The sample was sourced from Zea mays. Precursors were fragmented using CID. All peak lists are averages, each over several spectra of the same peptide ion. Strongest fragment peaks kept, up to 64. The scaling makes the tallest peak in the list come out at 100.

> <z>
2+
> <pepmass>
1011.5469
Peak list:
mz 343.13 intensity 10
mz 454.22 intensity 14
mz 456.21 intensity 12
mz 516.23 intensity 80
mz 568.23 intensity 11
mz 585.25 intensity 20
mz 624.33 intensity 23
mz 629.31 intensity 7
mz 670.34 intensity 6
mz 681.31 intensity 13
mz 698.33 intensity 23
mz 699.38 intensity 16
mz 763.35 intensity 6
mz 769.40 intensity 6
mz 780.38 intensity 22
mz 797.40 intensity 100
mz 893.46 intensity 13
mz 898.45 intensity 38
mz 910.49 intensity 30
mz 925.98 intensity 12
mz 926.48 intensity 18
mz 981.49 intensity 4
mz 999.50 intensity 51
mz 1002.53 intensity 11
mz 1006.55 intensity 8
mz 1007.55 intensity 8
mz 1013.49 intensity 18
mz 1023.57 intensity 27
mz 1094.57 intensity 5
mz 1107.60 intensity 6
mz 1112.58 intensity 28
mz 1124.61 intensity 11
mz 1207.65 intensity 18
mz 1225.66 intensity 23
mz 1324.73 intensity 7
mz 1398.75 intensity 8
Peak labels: 516.23 y4+, 629.31 y5+, 898.45 y8+, 999.50 y9+, 1112.58 y10+, 1324.73 y12+, 343.13 b3+, 456.21 b4+, 585.25 b5+, 698.33 b6+, 797.40 b7+, 910.49 b8+, 1023.57 b9+, 1124.61 b10+, 1225.66 b11+, 981.49 y9-H2O+, 1094.57 y10-H2O+, 568.23 b5-NH3+, 681.31 b6-NH3+, 780.38 b7-NH3+, 893.46 b8-NH3+, 1006.55 b9-NH3+, 1107.60 b10-NH3+, 1207.65 b11-H2O+, 670.34 a6+, 769.40 a7+, 1002.53 precursor-H2O++, 1007.55 b9-NH3+ M+1
Suggested sequence: NNNLELVLLTTPAIPEDR
Estimated confidence: very high, 99%
Other possibilities: nothing close
Formula: C88H148N24O30
Theoretical neutral mass: 2021.0793 Da
Bond coverage: 11 of 17
Source protein: Indole-3-glycerol phosphate lyase, chloroplastic (BX1, P42390)
Location: 226-243
Residues the ladder does not order: P12-A13, P15-R18